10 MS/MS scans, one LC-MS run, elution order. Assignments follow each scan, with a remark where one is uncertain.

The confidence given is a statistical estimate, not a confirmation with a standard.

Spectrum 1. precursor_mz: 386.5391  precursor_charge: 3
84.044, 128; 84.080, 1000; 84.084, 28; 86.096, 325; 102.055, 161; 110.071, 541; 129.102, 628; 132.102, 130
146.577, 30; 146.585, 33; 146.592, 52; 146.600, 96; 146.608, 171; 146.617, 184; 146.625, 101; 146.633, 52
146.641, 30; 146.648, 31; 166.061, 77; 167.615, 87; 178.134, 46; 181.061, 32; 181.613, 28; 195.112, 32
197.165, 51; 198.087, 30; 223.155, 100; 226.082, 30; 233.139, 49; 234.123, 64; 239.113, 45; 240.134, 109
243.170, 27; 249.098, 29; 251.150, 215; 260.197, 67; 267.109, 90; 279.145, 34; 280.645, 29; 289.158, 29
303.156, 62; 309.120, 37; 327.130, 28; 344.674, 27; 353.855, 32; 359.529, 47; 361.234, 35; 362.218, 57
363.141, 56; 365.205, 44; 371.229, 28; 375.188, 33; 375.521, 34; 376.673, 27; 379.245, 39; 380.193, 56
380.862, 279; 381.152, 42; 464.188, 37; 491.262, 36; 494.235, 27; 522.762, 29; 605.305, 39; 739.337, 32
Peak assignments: -
Proposed peptide: none found

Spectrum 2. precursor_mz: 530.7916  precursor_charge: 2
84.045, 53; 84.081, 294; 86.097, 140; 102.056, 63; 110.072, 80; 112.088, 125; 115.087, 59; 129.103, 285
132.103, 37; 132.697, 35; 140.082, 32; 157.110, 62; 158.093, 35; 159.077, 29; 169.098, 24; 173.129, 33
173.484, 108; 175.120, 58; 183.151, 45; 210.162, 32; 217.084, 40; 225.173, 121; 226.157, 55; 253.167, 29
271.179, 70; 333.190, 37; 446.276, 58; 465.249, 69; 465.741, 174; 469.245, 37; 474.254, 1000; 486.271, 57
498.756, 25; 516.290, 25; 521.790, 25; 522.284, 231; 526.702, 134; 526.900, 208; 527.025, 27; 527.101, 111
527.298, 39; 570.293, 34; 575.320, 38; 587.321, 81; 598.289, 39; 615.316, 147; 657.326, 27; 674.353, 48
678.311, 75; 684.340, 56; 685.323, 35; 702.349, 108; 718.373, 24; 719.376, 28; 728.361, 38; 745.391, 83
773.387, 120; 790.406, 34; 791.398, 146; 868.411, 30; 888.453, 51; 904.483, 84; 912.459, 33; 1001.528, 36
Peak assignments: -
Proposed peptide: none found

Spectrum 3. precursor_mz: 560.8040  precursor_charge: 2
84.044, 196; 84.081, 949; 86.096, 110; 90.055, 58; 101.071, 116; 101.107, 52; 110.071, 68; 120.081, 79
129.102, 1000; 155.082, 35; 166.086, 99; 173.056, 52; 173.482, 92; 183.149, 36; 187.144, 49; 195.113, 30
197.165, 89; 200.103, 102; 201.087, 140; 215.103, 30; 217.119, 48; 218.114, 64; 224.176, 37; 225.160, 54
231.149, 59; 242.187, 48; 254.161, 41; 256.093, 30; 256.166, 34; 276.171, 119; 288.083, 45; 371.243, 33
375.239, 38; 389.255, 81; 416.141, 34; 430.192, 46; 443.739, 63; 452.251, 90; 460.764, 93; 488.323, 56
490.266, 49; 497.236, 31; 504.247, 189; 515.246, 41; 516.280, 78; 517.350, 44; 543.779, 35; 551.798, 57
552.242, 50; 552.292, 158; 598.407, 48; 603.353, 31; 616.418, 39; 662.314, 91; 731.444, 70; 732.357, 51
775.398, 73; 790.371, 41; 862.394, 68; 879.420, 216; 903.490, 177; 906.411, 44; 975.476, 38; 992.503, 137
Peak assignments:
84.081: immonium K-NH3
879.420: y8
84.044: immonium Q-NH3
903.490: b8
552.292: parent-NH3^2+
201.087: y2-NH3
992.503: y9
101.071: immonium Q
86.096: immonium L/I
200.103: y2-H2O
452.251: b8^2+
389.255: b3
120.081: immonium F
516.280: b9^2+
731.444: b6
862.394: y8-NH3
218.114: y2
443.739: b8-NH3^2+
90.055: y1
551.798: parent-H2O^2+
488.323: internal LFKV
225.160: b2-NH3
101.107: a1
732.357: y7
490.266: internal FKVD
242.187: b2
598.407: b5-H2O
288.083: internal DGD
517.350: b4
616.418: b5
375.239: internal FKV
975.476: y9-NH3
224.176: b2-H2O
416.141: internal DGDQ
371.243: b3-H2O
Proposed peptide: KLFKVDGDQA - 99%
Calculated mass: 1119.5924 Da
Explained intensity: 58%

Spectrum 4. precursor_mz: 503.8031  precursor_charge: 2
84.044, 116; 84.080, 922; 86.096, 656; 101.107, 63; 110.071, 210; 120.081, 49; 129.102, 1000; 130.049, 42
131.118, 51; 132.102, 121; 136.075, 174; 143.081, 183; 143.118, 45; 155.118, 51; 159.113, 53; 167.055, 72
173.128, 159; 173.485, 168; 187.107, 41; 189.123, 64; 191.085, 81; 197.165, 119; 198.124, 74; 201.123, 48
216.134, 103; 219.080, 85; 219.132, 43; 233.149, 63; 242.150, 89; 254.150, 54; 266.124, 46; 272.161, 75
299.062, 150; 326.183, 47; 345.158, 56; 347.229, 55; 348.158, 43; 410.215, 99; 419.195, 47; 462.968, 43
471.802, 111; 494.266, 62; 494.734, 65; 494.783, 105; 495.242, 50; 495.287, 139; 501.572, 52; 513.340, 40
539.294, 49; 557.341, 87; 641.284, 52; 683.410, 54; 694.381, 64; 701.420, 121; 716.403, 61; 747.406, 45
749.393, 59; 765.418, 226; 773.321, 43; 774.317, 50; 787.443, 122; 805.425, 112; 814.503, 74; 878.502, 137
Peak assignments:
84.080: immonium K-NH3
86.096: immonium L/I
765.418: y7
495.287: parent-NH3^2+
878.502: y8
701.420: y7-CH4SO
132.102: y1
471.802: parent-CH4SO^2+
272.161: internal LAS
814.503: y8-CH4SO
694.381: y6
101.107: a1
494.266: y4
347.229: y3
683.410: b7-CH4SO
254.150: internal LAS-H2O
419.195: internal ASIM[Oxidation]
747.406: b7
348.158: internal SIM[Oxidation]
513.340: b5
Proposed peptide: KLASIM[Oxidation]SKL - 99%
Calculated mass: 1005.5893 Da
Explained intensity: 41%

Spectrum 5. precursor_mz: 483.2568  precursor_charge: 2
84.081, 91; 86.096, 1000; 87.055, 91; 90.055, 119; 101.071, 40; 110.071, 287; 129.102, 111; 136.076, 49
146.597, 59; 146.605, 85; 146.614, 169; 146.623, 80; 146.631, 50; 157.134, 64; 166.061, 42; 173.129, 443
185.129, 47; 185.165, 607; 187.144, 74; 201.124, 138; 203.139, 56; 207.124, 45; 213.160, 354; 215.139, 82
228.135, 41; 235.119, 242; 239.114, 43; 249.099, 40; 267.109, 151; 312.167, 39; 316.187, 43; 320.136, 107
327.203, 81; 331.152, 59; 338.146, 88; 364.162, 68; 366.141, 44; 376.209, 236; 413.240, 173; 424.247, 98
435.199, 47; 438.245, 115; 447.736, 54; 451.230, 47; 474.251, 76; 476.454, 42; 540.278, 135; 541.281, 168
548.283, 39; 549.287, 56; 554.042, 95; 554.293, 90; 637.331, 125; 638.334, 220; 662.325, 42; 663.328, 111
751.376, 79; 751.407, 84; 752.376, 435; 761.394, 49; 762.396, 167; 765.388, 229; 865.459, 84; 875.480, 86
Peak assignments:
86.096: immonium L/I
173.129: a2
110.071: immonium H
765.388: y7
413.240: y4
201.124: b2
474.251: parent-H2O^2+
316.187: y3
101.071: immonium Q
Proposed peptide: SLSQHPPSL - 90%
Calculated mass: 964.4978 Da
Explained intensity: 29%
Probable second peptide in the scan: VLNPHEALA (2+, m/z 482.27): y1 90.055, y2 203.139, b2 213.160, b3 327.203, y5 540.278, y6 637.331, y7 751.376, b7 761.394

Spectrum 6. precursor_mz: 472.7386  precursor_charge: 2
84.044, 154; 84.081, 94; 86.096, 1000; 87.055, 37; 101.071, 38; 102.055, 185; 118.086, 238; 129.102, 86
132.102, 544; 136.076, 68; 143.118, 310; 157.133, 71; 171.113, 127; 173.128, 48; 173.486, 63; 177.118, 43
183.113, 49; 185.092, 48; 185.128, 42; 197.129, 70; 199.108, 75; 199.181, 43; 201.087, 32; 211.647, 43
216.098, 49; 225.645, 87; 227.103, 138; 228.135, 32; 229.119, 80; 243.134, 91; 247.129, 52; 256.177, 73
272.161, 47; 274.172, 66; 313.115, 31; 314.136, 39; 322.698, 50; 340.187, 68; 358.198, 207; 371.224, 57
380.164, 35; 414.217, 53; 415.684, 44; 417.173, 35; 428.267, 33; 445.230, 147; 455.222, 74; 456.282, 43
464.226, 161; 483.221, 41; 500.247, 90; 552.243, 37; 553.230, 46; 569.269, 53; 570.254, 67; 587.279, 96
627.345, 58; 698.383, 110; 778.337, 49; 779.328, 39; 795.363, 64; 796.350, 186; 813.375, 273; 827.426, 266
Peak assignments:
86.096: immonium L/I
132.102: y1
143.118: a2
813.375: b8
358.198: y3
796.350: b8-NH3
102.055: immonium E
464.226: parent-NH3^2+
84.044: immonium E-H2O
445.230: y4
227.103: internal PE
171.113: b2
587.279: b6
243.134: y2-H2O
500.247: b5
199.108: internal PE-CO
340.187: y3-H2O
570.254: b6-NH3
795.363: b8-H2O
569.269: b6-H2O
216.098: internal TN
185.092: internal SP
272.161: b3
483.221: b5-NH3
314.136: internal SPE
87.055: immonium N
417.173: internal TNNS
Proposed peptide: GLTNNSPEI - 99%
Calculated mass: 943.4611 Da
Explained intensity: 64%

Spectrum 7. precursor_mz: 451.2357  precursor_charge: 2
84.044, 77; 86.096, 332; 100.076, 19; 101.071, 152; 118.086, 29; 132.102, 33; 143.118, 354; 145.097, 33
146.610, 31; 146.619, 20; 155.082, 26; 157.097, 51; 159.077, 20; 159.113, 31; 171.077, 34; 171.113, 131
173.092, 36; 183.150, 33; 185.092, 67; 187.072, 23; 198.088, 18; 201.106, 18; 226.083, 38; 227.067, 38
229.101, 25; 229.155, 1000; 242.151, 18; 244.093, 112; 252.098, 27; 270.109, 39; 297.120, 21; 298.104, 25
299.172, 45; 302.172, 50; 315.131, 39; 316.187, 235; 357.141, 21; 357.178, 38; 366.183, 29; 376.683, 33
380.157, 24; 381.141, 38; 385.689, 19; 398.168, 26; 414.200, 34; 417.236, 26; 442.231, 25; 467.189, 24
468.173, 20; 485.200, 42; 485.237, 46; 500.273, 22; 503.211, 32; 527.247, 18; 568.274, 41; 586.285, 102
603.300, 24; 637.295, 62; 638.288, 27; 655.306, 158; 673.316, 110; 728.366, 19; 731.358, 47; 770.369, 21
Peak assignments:
229.155: y2
143.118: a2
86.096: immonium L/I
316.187: y3
655.306: b7-H2O
101.071: immonium Q
171.113: b2
244.093: internal QD
673.316: b7
586.285: b6
84.044: immonium Q-NH3
185.092: internal SP
157.097: internal SP-CO
731.358: y7
485.237: b5
299.172: b3
568.274: b6-H2O
315.131: internal QDA
357.178: internal LQD
173.092: internal AT
414.200: b4
132.102: y1
145.097: internal AT-CO
417.236: y4
155.082: internal AT-H2O
442.231: parent-H2O^2+
603.300: y6
187.072: internal DA
770.369: b8
159.077: internal DA-CO
242.151: internal LQ
Proposed peptide: GLQDATSPI - 99%
Calculated mass: 900.4553 Da
Explained intensity: 78%

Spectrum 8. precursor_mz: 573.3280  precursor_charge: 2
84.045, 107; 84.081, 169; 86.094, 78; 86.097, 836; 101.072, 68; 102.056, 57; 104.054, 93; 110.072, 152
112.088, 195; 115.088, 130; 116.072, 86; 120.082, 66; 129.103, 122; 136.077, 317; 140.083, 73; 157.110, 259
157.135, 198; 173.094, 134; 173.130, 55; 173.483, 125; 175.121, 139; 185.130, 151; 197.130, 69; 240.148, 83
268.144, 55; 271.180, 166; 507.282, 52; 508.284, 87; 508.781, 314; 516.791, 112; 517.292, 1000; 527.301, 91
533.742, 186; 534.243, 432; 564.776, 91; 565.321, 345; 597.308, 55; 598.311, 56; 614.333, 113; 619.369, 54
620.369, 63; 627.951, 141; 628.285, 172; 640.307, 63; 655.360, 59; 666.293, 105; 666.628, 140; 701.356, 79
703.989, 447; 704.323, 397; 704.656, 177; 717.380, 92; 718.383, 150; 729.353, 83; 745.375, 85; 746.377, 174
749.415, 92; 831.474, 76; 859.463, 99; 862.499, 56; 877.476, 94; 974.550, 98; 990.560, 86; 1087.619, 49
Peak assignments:
86.097: immonium L/I
112.088: immonium R-NH3
271.180: y2-NH3
614.333: b5
84.045: immonium E-H2O
104.054: immonium M
527.301: b4
745.375: b6
101.072: immonium Q
102.056: immonium E
268.144: b2-NH3
597.308: b5-NH3
619.369: y5
Proposed peptide: RQLESMIRL - 90%
Calculated mass: 1144.6387 Da
Explained intensity: 20%

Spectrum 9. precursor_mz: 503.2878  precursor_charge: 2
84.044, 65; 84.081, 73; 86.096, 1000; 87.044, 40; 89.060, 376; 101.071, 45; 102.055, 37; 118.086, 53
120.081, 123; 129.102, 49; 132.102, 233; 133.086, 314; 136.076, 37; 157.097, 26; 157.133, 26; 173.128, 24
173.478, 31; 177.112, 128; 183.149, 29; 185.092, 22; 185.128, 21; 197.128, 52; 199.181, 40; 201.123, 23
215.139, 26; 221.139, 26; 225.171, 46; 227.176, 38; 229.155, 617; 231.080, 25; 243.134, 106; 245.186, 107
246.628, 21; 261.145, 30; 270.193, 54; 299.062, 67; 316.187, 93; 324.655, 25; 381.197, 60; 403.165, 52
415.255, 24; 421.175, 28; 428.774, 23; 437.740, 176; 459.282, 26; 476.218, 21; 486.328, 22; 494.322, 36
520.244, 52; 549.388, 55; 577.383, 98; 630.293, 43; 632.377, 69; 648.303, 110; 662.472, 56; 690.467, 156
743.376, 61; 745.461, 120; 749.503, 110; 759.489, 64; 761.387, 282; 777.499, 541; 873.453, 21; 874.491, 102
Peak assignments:
86.096: immonium L/I
761.387: b7
132.102: y1
648.303: b6
245.186: y2
84.044: immonium Q-NH3
743.376: b7-H2O
403.165: b4-H2O
520.244: b5
101.071: immonium Q
630.293: b6-H2O
227.176: y2-H2O
421.175: b4
486.328: y4
476.218: internal M[Oxidation]TVQ
Proposed peptide: TAM[Oxidation]TVQILL - 99%
Calculated mass: 1004.5576 Da
Explained intensity: 33%

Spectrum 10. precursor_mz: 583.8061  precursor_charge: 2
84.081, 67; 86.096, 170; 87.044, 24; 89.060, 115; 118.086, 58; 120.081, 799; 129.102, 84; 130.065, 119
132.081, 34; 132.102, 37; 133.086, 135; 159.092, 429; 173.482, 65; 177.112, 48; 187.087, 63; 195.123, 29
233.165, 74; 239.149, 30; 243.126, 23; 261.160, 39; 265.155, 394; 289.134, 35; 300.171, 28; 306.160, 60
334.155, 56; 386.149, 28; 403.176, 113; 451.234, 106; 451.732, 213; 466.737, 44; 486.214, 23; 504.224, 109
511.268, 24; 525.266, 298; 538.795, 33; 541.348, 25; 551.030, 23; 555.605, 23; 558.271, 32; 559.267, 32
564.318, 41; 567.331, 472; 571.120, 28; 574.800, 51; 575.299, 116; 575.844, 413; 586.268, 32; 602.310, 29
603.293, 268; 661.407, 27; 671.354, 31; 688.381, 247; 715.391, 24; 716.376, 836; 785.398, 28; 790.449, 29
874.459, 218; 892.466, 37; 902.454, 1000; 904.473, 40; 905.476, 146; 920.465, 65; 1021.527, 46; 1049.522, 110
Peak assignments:
902.454: b7
716.376: b6
120.081: immonium F
159.092: immonium W
265.155: y2
525.266: b8^2+
603.293: b5
688.381: a6
874.459: a7
451.732: b7^2+
86.096: immonium L/I
575.299: a5
403.176: b3
1049.522: b8
504.224: b4
451.234: y3
306.160: internal WF-CO
118.086: y1
334.155: internal WF
574.800: parent-H2O^2+
1021.527: a8
564.318: y4
586.268: b5-NH3
300.171: internal IW
386.149: b3-NH3
486.214: b4-H2O
Proposed peptide: RMDTVIWFV - 99%
Calculated mass: 1165.5954 Da
Explained intensity: 69%

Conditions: This one is from Homo sapiens. Experimental condition: run type: fraction series; strain: SK-N-MC expressing HLA-A*02:01; material: cells; health: Ewing sarcoma; treatment: interferon gamma; dose: 100 IU/mL; time: 24 h; extract: HLA class I peptides (bb7.2 immunoprecipitation); fraction: 4. Digestion enzyme: none used. Fragmentation was carried out by HCD, with Orbitrap Fusion as the instrument.